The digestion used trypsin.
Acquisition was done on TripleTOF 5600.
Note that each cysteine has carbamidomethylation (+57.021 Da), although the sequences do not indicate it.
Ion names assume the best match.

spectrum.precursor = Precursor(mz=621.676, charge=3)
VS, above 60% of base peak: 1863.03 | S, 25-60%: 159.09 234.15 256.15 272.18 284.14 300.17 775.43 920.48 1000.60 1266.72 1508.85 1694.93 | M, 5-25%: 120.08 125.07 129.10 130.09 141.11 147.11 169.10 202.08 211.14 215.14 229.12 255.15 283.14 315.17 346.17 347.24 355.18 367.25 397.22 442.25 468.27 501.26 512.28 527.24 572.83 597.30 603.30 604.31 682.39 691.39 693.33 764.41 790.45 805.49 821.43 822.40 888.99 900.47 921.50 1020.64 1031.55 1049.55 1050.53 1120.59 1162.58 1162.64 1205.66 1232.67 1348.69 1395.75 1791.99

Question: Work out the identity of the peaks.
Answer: {"147.11": "y1 +K", "234.15": "y2 +S", "347.24": "y3 +L", "900.47": "y9", "1266.72": "y12 +PLR", "1395.75": "y13 +E", "1508.85": "y14 +L", "1694.93": "y15 +W", "1791.99": "y16 +P", "169.10": "b2 +AP", "355.18": "b3 +W", "468.27": "b4 +L", "597.30": "b5 +E", "129.10": "y1-18", "130.09": "y1-17", "141.11": "a2", "1863.03": "p", "367.25": "int. PLR", "159.09": "immonium W"}

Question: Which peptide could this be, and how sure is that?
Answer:
  APWLEPLRGPNGLDLSK	99%

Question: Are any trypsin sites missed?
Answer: Yes, 1: after R8.